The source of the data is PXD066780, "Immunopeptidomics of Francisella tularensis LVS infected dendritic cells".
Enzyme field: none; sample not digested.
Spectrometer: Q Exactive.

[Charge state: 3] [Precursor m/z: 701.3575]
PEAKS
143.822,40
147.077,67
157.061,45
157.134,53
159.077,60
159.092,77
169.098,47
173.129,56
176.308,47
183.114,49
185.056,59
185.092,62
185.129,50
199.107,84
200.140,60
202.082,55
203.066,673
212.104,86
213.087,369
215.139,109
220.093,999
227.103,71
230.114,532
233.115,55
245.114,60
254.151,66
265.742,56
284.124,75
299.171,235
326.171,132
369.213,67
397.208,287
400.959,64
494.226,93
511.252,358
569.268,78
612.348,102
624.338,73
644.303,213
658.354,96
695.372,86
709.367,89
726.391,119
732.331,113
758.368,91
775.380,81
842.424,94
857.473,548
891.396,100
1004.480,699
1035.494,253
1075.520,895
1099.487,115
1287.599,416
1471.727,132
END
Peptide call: INRLDNYDAPDIANIAISN
Reliability: 90%
Not ruled out: none close
Mods: none; Formula: C90H144N26O32; Monoisotopic mass: 2101.0440 Da; Error: +3.2 ppm; Explained intensity: 64%; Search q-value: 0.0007
Matched peaks: y2 220.09, b9 1075.52, b8 1004.48, y2-NH3 203.07, b11 1287.60, int. PD 213.09, int. PDIAN 511.25, int. APDI 397.21, int. IAN 299.17, b11++ 644.30, int. PDI 326.17, b13 1471.73, b6 726.39, b5 612.35, b6-NH3 709.37, int. DAP 284.12, int. PDIANI 624.34, int. PD-CO 185.09, a2 200.14, y2-H2O 202.08, int. IA-CO 157.13, int. IA 185.13, int. AP 169.10